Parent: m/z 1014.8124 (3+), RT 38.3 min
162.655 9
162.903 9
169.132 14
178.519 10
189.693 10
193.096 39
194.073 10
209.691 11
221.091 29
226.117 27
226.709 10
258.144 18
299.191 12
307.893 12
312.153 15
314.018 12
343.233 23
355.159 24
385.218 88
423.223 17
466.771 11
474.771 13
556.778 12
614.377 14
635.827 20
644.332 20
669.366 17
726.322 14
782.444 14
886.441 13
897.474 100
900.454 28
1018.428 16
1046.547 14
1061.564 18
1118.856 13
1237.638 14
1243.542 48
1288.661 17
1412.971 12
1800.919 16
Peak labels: 226.117 int(PQ); 258.144 y2-H2O; 355.159 y6-NH3^2; 385.218 b3; 423.223 y3; 635.827 b11-NH3^2; 644.332 b11^2; 669.366 b6; 726.322 y6; 782.444 b7; 897.474 b8; 900.454 b15^2; 1018.428 y8; 1243.542 y10
Peptide candidates:
1. RLDGQVLDFKDFVEHPQEYTSDFEK: 90%
Calculated mass: 3041.4407 Da | Backbone bonds with an ion: 9 of 24 | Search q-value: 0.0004 | Species: Flavobacterium johnsoniae

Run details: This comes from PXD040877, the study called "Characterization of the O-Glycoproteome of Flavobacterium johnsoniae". Sample origin: Flavobacterium johnsoniae UW101. Recorded for this sample: strain: UW101; material: soluble fraction; extract: SDS-PAGE gel bands, trypsin digest. Protease for the digest: trypsin. Data were collected on Orbitrap Fusion Lumos.